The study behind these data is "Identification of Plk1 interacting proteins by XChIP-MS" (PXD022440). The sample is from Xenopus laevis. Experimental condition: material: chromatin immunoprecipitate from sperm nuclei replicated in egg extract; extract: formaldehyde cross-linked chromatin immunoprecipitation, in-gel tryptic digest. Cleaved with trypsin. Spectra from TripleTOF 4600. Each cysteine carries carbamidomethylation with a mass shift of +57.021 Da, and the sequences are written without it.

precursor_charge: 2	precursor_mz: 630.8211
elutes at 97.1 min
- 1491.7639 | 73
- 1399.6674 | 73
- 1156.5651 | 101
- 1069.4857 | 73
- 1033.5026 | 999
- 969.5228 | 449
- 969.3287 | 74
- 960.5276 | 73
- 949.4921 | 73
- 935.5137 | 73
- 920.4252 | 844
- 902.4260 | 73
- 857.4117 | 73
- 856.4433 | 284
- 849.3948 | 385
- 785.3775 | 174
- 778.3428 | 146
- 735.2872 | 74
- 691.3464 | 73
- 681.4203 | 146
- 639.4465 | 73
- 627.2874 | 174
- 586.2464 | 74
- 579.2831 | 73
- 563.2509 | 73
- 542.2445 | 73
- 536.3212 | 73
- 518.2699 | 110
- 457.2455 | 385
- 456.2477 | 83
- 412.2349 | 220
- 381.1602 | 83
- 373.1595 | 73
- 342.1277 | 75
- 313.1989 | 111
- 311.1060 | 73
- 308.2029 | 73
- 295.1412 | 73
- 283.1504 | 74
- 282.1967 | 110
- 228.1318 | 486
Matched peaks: {"y3": 457.2455, "y6": 778.3428, "y7": 849.3948, "y8": 920.4252, "y9": 1033.5026, "b2": 228.1318, "y6-17^2": 381.1602, "internal M(ox)Y": 311.1060}
Possible identities:
- NILAASSM(ox)YFK, probability 99%
Chemical formula: C57H89N13O17S
Calculated mass: 1259.6220 Da
Explained intensity: 49%
Bond coverage: 5 of 10
Observed mass: 1259.628 Da
Residues whose order the peaks leave open: N1-I2, S6-M8, Y9-K11